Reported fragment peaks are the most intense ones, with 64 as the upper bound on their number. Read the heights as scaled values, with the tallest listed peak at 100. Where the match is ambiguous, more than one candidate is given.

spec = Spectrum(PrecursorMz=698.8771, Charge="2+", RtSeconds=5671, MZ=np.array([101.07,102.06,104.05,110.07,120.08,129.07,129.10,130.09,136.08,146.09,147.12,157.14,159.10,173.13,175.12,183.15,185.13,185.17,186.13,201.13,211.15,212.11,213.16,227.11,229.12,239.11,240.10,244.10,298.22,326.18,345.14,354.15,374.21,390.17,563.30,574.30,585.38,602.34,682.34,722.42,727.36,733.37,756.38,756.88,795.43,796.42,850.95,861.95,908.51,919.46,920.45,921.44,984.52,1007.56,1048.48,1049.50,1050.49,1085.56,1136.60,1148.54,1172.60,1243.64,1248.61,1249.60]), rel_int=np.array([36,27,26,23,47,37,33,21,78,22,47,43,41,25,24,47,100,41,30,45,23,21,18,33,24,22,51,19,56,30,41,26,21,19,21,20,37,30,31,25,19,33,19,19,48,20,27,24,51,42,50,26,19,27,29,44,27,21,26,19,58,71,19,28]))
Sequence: YPEVILASWYR
P(correct): 0.90
Lower-ranked matches: nothing close
Calculated monoisotopic mass: 1395.7187 Da; Matched intensity: 18%; Backbone bonds with an ion: 5 of 10; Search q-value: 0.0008; Protein's organism: Homo sapiens; Measured neutral mass: 1395.740 Da
Matched peaks: 102.06 imm E, 136.08 imm Y, 159.10 imm W, 175.12 y1, 390.17 b3, 602.34 b5, 682.34 y5, 795.43 y6, 908.51 y7, 1007.56 y8

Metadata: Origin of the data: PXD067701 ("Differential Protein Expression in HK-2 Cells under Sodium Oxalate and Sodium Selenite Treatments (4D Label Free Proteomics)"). Sample organism: Homo sapiens. Recorded for this sample: strain: HK-2; material: cells; treatment: sodium oxalate. Proteolysis: trypsin. Data were collected with HCD fragmentation on Q Exactive.